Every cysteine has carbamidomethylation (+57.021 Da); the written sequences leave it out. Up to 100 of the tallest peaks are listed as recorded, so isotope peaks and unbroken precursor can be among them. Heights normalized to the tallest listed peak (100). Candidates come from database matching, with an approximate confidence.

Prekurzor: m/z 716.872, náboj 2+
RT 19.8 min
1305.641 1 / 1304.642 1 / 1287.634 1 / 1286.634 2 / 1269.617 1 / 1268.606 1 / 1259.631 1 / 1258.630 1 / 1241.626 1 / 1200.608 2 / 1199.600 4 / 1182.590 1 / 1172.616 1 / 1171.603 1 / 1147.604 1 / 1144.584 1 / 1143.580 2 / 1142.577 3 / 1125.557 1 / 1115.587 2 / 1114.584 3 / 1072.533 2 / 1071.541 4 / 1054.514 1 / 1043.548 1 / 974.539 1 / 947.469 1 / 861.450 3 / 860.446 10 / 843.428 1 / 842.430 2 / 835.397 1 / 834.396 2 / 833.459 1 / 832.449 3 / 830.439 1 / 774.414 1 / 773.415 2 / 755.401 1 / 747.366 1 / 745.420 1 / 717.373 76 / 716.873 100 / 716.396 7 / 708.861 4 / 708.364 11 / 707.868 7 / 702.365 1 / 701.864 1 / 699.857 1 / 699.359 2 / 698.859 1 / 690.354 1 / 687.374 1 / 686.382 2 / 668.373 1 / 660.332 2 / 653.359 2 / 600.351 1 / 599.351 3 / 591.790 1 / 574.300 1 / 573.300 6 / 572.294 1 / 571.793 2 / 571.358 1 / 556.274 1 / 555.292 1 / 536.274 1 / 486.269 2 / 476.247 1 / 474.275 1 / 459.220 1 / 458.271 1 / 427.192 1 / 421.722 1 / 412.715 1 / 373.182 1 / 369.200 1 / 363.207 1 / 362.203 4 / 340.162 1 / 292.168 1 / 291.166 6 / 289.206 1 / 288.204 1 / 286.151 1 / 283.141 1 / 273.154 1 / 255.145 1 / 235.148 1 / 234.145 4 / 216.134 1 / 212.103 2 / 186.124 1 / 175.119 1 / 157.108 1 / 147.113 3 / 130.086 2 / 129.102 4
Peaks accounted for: 716.873: parent²⁺ | 717.373: parent²⁺ isotope | 708.364: parent-NH3²⁺ | 860.446: b8 | 707.868: parent-H2O²⁺ | 291.166: y3 | 573.300: y6 | 234.145: y2 | 708.861: parent-NH3²⁺ isotope | 1071.541: b10 | 362.203: y4 | 129.102: y1-H2O | 1199.600: b12 | 147.113: y1 | 599.351: b5 | 832.449: a8 | 1114.584: a11 | 861.450: b8 isotope | 1142.577: b11 | 842.430: b8-H2O | 773.415: b7 | 1286.634: b13 | 834.396: y9 | 1200.608: b12 isotope | 686.382: b6 | 212.103: PN internal | 1143.580: b11 isotope | 571.793: b11²⁺ | 486.269: b4 | 1115.587: a11 isotope | 660.332: y7 | 130.086: y1-NH3 | 556.274: y6-NH3 | 216.134: y2-H2O | 843.428: b8-H2O isotope | 1287.634: b13 isotope | 1258.630: y13-H2O | 283.141: PNA internal | 833.459: a8 isotope | 571.358: a5 | 574.300: y6 isotope | 947.469: y10 | 774.414: b7 isotope | 600.351: b5 isotope | 755.401: b7-H2O | 747.366: y8 | 1043.548: a10 | 458.271: a4 | 421.722: b8-H2O²⁺ | 1171.603: a12 | 1144.584: b11 2nd isotope | 555.292: y6-H2O | 1054.514: b10-NH3 | 835.397: y9 isotope | 745.420: a7 | 572.294: b11²⁺ isotope | 1259.631: y13-H2O isotope | 273.154: y3-H2O | 373.182: b3 | 363.207: y4 isotope | 476.247: y5 | 292.168: y3 isotope | 286.151: b2 | 235.148: y2 isotope | 427.192: PNAGS internal | 459.220: y5-NH3 | 668.373: b6-H2O | 536.274: b10²⁺ | 591.790: b12-NH3²⁺ | 340.162: PNAG internal | 1125.557: b11-NH3 | 1147.604: y12 | 1172.616: a12 isotope
Best candidate: RESILSSSPNAGSK
Certainty: near certain, 99%
Next best: none
Mods: none
Formula: C58H101N19O23
Theoretical neutral mass: 1431.7318 Da
Bond coverage: 12 of 13
Precursor neutral mass: 1431.729 Da

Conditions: Sample conditions: run type: standard. Fragmentation | HCD. Origin: chemical peptide synthesis.